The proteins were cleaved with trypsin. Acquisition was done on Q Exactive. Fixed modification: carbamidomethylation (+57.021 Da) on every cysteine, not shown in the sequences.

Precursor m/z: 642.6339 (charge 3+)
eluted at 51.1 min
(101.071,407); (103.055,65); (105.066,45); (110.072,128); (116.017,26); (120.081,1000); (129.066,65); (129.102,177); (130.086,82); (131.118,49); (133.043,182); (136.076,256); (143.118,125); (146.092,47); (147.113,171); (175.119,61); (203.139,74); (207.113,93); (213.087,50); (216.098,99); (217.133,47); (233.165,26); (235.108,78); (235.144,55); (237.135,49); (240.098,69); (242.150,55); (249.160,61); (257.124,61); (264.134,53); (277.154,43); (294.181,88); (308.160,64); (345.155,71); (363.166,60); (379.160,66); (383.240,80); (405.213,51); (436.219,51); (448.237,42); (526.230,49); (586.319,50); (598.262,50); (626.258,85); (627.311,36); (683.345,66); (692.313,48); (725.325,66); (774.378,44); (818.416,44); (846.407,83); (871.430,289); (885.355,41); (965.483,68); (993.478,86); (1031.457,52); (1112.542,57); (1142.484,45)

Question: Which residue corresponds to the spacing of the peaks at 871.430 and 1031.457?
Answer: The difference is 160.027, which corresponds to cysteine (C) with carbamidomethylation, residue mass 160.031.

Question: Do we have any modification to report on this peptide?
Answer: No, nothing to report.

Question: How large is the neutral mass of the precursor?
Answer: With 1.00728 as the proton mass, (m/z − 1.00728) × 3 = 1924.880 Da.

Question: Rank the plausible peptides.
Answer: FSQYLQQCPFEDHVK
ID confidence: confident, 99%

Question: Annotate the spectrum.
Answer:
m/z 120.081: imm(F)
m/z 101.071: imm(Q)
m/z 871.430: y7
m/z 136.076: imm(Y)
m/z 133.043: imm(C(cam))
m/z 129.102: y1-H2O
m/z 147.113: y1
m/z 110.072: imm(H)
m/z 216.098: internal SQ
m/z 207.113: a2
m/z 626.258: internal PFEDH
m/z 130.086: y1-NH3
m/z 383.240: y3
m/z 235.108: b2
m/z 345.155: b3-H2O
m/z 379.160: internal SQY
m/z 725.325: internal PFEDHV
m/z 257.124: internal QQ
m/z 249.160: internal YL-CO
m/z 363.166: b3
m/z 242.150: internal LQ
m/z 1031.457: y8
m/z 405.213: internal QYL
m/z 436.219: y7++
m/z 237.135: internal HV
m/z 526.230: b4
m/z 1142.484: y9-NH3
m/z 774.378: y6
m/z 277.154: internal YL
m/z 627.311: y5

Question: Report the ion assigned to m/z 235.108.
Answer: m/z 235.108 is labelled b2, which refers to the first 2 residues (FS), charge 1+.

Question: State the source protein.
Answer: Albumin (ALB, P35747), residues 51 to 65.

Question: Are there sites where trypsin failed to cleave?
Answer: No missed sites.